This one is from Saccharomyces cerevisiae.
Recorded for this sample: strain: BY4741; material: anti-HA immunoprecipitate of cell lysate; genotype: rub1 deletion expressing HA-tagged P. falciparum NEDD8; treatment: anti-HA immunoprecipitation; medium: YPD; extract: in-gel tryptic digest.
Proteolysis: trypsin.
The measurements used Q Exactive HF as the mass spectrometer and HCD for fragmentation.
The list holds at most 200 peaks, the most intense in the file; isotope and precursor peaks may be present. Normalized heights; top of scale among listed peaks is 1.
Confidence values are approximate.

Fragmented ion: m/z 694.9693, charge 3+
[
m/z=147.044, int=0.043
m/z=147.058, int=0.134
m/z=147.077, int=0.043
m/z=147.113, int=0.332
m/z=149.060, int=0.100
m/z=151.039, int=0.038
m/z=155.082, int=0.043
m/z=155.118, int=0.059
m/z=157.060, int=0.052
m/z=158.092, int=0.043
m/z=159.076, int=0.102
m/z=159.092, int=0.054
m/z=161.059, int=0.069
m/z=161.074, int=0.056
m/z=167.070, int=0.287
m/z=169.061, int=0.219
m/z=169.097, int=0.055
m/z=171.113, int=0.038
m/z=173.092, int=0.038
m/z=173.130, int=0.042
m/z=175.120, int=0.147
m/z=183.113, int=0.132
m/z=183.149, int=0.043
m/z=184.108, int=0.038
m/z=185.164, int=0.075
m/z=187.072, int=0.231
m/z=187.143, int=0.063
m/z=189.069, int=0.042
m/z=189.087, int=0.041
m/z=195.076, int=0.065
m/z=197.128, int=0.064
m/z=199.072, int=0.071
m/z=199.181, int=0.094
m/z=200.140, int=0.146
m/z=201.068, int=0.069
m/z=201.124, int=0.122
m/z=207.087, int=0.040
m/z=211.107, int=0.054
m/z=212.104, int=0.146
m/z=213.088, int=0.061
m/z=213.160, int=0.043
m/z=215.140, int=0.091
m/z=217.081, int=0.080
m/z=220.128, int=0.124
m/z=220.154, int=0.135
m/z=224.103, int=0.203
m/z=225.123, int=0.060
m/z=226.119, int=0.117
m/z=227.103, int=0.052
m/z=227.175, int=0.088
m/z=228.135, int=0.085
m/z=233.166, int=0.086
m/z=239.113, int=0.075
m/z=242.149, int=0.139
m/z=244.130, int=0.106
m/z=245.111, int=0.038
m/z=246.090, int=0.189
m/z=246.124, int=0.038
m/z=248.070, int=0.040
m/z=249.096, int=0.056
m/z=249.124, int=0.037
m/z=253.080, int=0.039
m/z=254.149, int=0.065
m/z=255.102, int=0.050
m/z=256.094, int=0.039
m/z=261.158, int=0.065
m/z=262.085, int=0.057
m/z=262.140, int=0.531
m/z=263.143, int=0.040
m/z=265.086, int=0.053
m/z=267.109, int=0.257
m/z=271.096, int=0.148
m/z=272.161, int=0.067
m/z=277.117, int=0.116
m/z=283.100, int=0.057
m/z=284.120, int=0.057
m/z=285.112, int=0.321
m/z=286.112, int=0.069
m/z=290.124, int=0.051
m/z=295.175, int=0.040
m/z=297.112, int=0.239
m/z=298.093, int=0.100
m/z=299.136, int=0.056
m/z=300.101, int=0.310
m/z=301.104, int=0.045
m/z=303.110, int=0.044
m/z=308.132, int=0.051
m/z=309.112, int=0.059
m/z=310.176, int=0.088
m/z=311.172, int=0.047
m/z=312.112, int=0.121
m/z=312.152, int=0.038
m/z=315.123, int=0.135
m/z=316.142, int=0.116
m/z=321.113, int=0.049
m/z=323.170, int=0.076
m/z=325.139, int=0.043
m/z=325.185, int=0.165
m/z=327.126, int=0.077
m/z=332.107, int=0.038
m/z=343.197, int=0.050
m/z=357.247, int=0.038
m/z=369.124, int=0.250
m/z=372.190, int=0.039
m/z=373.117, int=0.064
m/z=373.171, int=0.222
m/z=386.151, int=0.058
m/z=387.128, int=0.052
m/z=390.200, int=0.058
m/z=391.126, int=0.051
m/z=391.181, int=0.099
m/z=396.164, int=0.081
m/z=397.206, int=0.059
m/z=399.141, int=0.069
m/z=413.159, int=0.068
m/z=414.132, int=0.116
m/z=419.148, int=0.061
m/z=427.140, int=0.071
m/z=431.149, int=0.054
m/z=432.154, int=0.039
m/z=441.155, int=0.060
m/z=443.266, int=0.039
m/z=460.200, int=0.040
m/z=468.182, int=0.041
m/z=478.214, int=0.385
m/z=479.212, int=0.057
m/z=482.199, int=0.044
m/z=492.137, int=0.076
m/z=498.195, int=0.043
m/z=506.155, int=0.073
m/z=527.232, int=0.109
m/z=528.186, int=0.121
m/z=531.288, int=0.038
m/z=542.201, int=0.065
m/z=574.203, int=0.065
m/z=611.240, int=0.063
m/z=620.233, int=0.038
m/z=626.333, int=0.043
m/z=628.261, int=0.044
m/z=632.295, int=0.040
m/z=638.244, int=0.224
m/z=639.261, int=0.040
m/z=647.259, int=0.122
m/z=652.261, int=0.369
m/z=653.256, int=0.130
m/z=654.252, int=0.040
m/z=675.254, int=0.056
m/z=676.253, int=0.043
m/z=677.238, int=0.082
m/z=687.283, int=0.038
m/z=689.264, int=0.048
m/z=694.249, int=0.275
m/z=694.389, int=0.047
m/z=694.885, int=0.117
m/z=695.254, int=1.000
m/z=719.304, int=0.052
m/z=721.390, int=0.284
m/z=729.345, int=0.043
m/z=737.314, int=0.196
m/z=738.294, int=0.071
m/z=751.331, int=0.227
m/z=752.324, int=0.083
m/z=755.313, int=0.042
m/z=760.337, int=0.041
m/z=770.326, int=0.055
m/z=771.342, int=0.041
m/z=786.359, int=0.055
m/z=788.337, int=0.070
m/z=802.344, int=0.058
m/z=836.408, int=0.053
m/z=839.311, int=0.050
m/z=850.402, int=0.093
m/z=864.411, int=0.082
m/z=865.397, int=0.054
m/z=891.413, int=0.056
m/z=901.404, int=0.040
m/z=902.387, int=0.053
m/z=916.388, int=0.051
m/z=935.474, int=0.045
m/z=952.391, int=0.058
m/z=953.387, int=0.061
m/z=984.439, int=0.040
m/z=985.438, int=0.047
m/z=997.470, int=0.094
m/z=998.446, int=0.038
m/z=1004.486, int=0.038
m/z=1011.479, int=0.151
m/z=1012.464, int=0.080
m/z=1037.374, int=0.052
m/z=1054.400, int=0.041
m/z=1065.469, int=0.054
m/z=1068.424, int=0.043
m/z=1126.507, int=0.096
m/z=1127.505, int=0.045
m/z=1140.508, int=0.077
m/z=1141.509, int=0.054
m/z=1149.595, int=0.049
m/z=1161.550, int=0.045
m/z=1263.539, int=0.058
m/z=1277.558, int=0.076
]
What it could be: {"EGMNLTC[Carbamidomethyl]HEFIVC[Propionamide]SEDK": 0.90}
Modified residues: carbamidomethylation on C7 and propionamide on C13; Formula: C86H135N23O31S3; Share of listed intensity explained: 24%; Cleavages seen: 10 of 16; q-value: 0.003; Precursor neutral mass: 2081.886 Da
Annotation: [(147.113, "y1"), (159.076, "a2"), (169.061, "b2-18"), (187.072, "b2"), (244.130, "y2-18"), (245.111, "y2-17"), (262.140, "y2"), (263.143, "y2 isotope"), (300.101, "b3-18"), (301.104, "b3-18 isotope"), (303.110, "GMN internal"), (332.107, "SED internal"), (372.190, "EFI-18 internal"), (373.117, "C[Propionamide]SE-18 internal"), (373.171, "y3-18"), (390.200, "EFI internal"), (391.126, "C[Propionamide]SE internal"), (391.181, "y3"), (399.141, "TC[Carbamidomethyl]H internal"), (427.140, "C[Carbamidomethyl]HE internal"), (460.200, "y4-18"), (478.214, "y4"), (506.155, "C[Propionamide]SED internal"), (527.232, "b5-18"), (528.186, "TC[Carbamidomethyl]HE internal"), (652.261, "y5"), (719.304, "y11(2+)"), (751.331, "y6"), (864.411, "y7"), (902.387, "b15-18(2+)"), (1011.479, "y8"), (1054.400, "b9-18")]